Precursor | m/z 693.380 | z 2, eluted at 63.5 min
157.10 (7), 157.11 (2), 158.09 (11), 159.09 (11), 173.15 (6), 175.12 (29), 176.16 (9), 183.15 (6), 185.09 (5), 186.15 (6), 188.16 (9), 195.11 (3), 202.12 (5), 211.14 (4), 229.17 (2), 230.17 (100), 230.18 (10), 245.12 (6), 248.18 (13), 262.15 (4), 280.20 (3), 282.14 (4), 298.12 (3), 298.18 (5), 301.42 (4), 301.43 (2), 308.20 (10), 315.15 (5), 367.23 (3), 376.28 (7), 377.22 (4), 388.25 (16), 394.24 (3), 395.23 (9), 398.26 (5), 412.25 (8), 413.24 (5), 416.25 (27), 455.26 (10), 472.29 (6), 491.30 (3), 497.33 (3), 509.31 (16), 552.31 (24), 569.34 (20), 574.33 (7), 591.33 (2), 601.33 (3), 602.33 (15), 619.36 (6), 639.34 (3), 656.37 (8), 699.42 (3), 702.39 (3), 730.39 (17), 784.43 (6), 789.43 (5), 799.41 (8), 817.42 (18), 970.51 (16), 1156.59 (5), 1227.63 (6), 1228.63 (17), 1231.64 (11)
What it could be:
#1 [TMT6plex]-WWQSPPLSR [99%]
Formula: C63[13C]4H97N16[15N]O15 | Theoretical neutral mass: 1384.7455 Da | Matched intensity: 70% | Cleavages seen: 7 of 8 | From protein: Laminin subunit alpha-5 (Lama5, Q61001) | Position in protein: 132-140 | Order not fixed by the main ion series: P6-L7
Fragment ions:
y1	175.12
y2	262.15
y4	472.29
y5	569.34
y6	656.37
y7	784.43
y8	970.51
b1	416.25
b2	602.33
b3	730.39
b4	817.42
y1-H2O	157.11
y1-NH3	158.09
y2-NH3	245.12
y4-NH3	455.26
y5-NH3	552.31
y6-NH3	639.34
b4-H2O	799.41
a1	388.25
a2	574.33
a3	702.39
a4	789.43
internal-SP-CO	157.10
internal-PL-CO	183.15
internal-SP	185.09
internal-PP	195.11
internal-PL	211.14
internal-SPP	282.14
internal-PLS	298.18
internal-PPL	308.20
internal-WQ	315.15
internal-SPPL	395.23
imm(W)	159.09
tag ion	230.17

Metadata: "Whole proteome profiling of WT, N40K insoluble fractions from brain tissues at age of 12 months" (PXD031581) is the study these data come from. Species sampled: Mus musculus. Sample conditions: run type: fraction series; material: hippocampus; time: 12 months of age; extract: RIPA-insoluble fraction (8 M urea, 2% SDS); tmt mix: wild type and N40K transgenic; fraction: 32. Protease for the digest: trypsin. MS2 spectra: HCD, acquired on Q Exactive HF.